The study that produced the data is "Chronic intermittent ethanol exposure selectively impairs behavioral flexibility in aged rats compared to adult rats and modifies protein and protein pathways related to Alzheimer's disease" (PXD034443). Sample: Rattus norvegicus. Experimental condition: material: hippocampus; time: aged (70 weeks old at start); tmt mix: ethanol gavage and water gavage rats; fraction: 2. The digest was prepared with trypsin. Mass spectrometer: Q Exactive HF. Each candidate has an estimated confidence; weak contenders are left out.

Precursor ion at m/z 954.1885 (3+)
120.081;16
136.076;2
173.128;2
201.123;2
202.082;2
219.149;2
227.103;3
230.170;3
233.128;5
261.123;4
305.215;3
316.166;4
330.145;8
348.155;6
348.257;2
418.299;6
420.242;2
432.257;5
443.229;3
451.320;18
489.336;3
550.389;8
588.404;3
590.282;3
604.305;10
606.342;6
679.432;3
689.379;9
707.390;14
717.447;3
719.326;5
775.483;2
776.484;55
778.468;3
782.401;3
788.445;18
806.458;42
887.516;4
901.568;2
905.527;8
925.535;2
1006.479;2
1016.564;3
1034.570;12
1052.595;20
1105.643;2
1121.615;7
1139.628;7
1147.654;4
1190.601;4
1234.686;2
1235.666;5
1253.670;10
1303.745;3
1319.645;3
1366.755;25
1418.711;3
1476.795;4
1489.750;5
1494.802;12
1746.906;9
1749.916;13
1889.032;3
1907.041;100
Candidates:
  (+304.21)-DSVTVFVSNLPYSIEEPEVK(+304.21) 0.99
Mods: a TMTpro tag on the N-terminus and a TMTpro tag on K20; Elemental formula: C118[13C]14H208N24[15N]4O41; Calculated mass: 2859.5403 Da; Precursor error: +1.2 ppm; Intensity explained: 64%; Cleavages seen: 16 of 19; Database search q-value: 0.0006; Source protein: Spliceosome associated factor 3, U4/U6 recycling protein (Sart3, D3ZAS8); Neutral mass: 2859.544 Da; Order not shown by the fragments: S2-V3, F6-V7, P11-Y12
Assigned peaks: F immonium = 120.081; Y immonium = 136.076; int VT-CO = 173.128; int VT = 201.123; int SN = 202.082; int EP = 227.103; int PY-CO = 233.128; int PY = 261.123; tag ion = 305.215; int PYS-H2O = 330.145; int PYS = 348.155; b1 = 420.242; y1 = 451.320; y2 = 550.389; int PYSIE = 590.282; b3 = 606.342; y3 = 679.432; b4-H2O = 689.379; b4 = 707.390; int PYSIEE = 719.326; y4 = 776.484; a5 = 778.468; b5-H2O = 788.445; b5 = 806.458; y5-H2O = 887.516; y5 = 905.527; y6-H2O = 1016.564; y6 = 1034.570; b7 = 1052.595; b8-H2O = 1121.615; b8 = 1139.628; y7 = 1147.654; y8 = 1234.686; b9-H2O = 1235.666; b9 = 1253.670; b10 = 1366.755; y10-H2O = 1476.795; y10 = 1494.802